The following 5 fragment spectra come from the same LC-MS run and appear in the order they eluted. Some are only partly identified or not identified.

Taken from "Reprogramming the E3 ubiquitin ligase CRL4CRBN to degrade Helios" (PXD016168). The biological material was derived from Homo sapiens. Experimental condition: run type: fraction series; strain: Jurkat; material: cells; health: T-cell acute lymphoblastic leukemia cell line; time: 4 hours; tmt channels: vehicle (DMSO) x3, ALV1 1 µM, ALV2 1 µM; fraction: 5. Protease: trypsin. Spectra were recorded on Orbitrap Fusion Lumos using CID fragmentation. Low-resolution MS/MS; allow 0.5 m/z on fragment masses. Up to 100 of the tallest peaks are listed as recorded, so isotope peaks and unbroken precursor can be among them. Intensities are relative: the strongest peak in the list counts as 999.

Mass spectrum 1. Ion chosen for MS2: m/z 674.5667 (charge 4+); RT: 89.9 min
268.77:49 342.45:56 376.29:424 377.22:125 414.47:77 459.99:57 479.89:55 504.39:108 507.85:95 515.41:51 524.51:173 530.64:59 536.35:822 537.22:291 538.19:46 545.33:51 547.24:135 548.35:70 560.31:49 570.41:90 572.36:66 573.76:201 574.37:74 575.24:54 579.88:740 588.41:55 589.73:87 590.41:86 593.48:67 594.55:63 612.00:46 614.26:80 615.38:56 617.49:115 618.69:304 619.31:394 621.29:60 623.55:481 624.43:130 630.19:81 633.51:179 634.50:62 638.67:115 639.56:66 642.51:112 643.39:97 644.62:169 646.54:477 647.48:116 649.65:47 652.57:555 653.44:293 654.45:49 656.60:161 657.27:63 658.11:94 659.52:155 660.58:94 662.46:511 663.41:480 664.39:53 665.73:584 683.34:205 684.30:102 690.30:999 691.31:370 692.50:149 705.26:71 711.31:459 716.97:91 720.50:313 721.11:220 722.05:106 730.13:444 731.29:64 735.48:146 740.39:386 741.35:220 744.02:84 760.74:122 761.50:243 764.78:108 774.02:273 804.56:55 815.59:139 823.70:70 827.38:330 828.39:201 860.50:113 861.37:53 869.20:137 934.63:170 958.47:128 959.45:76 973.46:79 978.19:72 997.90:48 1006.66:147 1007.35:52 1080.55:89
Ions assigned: 376.29 = y1, 536.35 = y2, 268.77 = y2^2, 683.34 = y3, 740.39 = y4, 827.38 = y5, 958.47 = y6, 656.60 = y9^2, 730.13 = y10^2, 690.30 = b4, 618.69 = b8^2, 804.56 = b11^2, 869.20 = b12^2, 579.88 = b12^3, 934.63 = b13^2, 623.55 = b13^3, 652.57 = b14^3, 1006.66 = b15^2, 720.50 = b16^3, 547.24 = a3, 377.22 = y1 M+1, 537.22 = y2 M+1, 684.30 = y3 M+1, 691.31 = b4 M+1, 741.35 = y4 M+1, 828.39 = y5 M+1, 959.45 = y6 M+1
Possible identities:
1. [TMT6plex]-DTEDFRQDFHSEMSGFC[Carbamidomethyl]K[TMT6plex] as its M+1 isotope (99%)

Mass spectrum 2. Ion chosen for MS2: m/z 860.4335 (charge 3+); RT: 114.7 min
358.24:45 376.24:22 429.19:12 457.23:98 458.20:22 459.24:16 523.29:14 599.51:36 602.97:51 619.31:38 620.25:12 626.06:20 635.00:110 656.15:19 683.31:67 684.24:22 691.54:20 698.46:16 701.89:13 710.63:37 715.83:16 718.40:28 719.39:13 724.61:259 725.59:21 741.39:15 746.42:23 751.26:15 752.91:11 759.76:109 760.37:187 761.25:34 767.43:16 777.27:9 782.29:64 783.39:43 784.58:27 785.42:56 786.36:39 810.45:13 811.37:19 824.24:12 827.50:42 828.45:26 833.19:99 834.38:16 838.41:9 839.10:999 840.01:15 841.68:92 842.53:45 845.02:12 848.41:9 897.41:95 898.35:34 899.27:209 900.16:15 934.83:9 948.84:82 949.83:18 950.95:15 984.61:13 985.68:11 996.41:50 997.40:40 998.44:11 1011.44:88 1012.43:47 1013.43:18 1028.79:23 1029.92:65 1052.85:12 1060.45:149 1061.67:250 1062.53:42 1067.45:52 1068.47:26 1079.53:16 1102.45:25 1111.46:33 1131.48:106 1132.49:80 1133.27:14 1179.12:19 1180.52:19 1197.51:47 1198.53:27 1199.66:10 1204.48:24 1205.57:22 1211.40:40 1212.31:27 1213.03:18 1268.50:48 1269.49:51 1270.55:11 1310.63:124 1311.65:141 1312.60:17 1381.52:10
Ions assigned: 376.24 = y1, 683.31 = y3, 782.29 = y4, 897.41 = y5, 1060.45 = y6, 1131.48 = y7, 1268.50 = y8, 635.00 = y8^2, 1061.67 = y16^2, 457.23 = b2, 785.42 = b6, 1011.44 = b8, 1197.51 = b9, 1310.63 = b10, 724.61 = b11^2, 760.37 = b12^2, 841.68 = b13^2, 899.27 = b14^2, 948.84 = b15^2, 458.20 = b2 M+1, 684.24 = y3 M+1, 898.35 = y5 M+1, 1012.43 = b8 M+1, 1132.49 = y7 M+1, 1198.53 = b9 M+1
Possible identities:
1. [TMT6plex]-QVPGSSPEWLHAYDVC[Carbamidomethyl]M[Oxidation]K[TMT6plex] as its M+1 isotope (99%)

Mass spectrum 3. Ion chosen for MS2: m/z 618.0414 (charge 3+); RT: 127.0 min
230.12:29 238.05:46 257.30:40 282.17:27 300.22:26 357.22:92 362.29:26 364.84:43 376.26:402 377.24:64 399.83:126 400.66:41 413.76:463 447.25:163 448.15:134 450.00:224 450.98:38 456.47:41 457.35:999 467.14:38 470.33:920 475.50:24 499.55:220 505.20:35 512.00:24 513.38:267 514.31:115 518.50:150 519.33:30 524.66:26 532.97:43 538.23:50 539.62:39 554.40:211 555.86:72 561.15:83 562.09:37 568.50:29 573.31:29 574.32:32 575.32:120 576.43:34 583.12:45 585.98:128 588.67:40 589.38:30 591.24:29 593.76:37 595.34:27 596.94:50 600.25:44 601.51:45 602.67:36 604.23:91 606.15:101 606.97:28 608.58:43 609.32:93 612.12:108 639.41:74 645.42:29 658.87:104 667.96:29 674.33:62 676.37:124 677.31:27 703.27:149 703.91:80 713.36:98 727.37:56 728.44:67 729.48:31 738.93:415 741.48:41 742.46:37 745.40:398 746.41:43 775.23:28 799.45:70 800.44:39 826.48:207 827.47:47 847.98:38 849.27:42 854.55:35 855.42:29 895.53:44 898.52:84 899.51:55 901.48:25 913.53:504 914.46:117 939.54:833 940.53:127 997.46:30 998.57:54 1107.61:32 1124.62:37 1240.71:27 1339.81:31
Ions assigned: 376.26 = y1, 513.38 = y2, 741.48 = y4, 854.55 = y5, 573.31 = b3, 998.57 = b8, 1240.71 = b10, 1339.81 = b11, 738.93 = b12^2, 745.40 = y12-H2O^2, 377.24 = y1 M+1, 514.31 = y2 M+1
Possible identities:
1. [TMT6plex]-DN[Deamidated]IGVAVVLEVHK[TMT6plex] (50%)
2. [TMT6plex]-DNIGVAVVLEVHK[TMT6plex] as its M+1 isotope (5%)
3. something else (45%)
Either deamidation, or the instrument picked a heavier isotope.

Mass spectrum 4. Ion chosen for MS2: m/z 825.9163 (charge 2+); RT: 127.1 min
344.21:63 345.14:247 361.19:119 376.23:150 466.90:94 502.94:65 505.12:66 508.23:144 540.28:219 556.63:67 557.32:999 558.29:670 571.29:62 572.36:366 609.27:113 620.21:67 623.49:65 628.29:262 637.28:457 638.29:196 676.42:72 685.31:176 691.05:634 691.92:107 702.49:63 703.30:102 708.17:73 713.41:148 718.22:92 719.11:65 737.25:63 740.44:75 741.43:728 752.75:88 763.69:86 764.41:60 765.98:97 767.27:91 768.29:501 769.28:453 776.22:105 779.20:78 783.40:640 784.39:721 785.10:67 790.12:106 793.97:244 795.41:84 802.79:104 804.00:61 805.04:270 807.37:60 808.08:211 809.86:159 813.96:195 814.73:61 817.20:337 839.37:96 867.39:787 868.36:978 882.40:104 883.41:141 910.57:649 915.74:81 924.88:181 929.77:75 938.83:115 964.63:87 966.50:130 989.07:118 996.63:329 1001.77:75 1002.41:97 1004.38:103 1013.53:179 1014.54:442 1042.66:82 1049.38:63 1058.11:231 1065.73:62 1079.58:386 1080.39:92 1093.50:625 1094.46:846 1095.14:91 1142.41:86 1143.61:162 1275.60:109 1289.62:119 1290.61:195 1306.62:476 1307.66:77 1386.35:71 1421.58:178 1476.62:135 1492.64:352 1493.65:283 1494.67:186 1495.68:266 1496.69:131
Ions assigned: 361.19 = y2, 557.32 = y4, 783.40 = y6, 882.40 = y7, 1013.53 = y8, 1142.41 = y9, 345.14 = b1, 508.23 = b2, 637.28 = b3, 768.29 = b4, 867.39 = b5, 1093.50 = b7, 1289.62 = b9, 540.28 = y4-NH3, 620.21 = b3-NH3, 609.27 = a3, 740.44 = a4, 839.37 = a5, 817.20 = p-NH3^2, 638.29 = b3 M+1
Possible identities:
1. [TMT6plex]-DYEMVPEPVWR as its M+1 isotope (99%)

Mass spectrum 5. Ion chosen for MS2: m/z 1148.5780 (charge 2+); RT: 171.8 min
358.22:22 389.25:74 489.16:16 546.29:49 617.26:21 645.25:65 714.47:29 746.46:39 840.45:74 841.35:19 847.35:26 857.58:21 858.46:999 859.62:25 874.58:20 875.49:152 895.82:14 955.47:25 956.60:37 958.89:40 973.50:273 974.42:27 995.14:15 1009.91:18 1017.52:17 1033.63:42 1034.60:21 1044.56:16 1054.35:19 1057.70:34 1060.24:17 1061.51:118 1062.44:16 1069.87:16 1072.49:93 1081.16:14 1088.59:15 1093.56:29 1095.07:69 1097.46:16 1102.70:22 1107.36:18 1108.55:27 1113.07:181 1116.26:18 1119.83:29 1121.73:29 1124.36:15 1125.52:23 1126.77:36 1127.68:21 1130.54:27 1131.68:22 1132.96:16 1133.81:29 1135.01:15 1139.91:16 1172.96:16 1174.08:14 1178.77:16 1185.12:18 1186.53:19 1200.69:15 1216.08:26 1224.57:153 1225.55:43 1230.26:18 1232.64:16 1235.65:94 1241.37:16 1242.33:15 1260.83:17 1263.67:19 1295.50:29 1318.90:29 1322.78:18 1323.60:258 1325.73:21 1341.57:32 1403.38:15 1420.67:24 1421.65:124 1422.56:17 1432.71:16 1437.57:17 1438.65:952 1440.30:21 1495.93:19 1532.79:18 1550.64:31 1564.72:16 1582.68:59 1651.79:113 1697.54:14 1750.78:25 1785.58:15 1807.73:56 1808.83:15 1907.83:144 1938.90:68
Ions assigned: 389.25 = y3, 714.47 = y6, 858.46 = y8, 973.50 = y9, 1072.49 = y10, 1235.65 = y11, 1421.65 = y12, 1550.64 = y13, 1651.79 = y14, 1750.78 = y15, 1807.73 = y16, 1938.90 = y17, 358.22 = b1, 546.29 = b3, 645.25 = b4, 746.46 = b5, 875.49 = b6, 1061.51 = b7, 1224.57 = b8, 1323.60 = b9, 1438.65 = b10, 1582.68 = b12, 1907.83 = b15, 840.45 = y8-H2O, 955.47 = y9-H2O, 1420.67 = b10-H2O, 847.35 = a6, 1033.63 = a7, 859.62 = y8 M+1, 974.42 = y9 M+1, 1062.44 = b7 M+1, 1225.55 = b8 M+1, 1422.56 = y12 M+1, 1808.83 = y16 M+1
Possible identities:
1. [TMT6plex]-QMGVTEWYVN[Deamidated]GSPIDTLR (98%)